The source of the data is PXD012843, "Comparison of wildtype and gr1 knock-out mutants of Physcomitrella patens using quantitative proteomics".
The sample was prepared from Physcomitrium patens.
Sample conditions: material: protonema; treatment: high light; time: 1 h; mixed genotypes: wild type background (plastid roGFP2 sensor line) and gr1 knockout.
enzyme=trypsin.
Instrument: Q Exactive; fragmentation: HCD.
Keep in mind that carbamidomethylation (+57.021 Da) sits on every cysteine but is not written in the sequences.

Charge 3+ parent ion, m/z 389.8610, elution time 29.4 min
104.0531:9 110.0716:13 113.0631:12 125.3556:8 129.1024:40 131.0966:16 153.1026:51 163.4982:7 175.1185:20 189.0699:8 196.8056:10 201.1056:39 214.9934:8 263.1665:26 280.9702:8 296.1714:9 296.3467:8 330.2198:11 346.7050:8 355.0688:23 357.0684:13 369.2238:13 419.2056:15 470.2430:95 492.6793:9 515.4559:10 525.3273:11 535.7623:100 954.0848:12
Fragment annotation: y1 +R 175.1185 | y3 +PP 369.2238 | y4 +R 525.3273 | y4++ 263.1665 | y10++ 470.2430 | y11++ +M 535.7623 | a2 201.1056 | internal MG 189.0699 | imm. M 104.0531
Peptide: PMGGAGGDRPPR
Confidence in the match: 0.85
Elemental formula: C47H78N18O15S; Calculated monoisotopic mass: 1166.5615 Da; Precursor error: -0.3 ppm; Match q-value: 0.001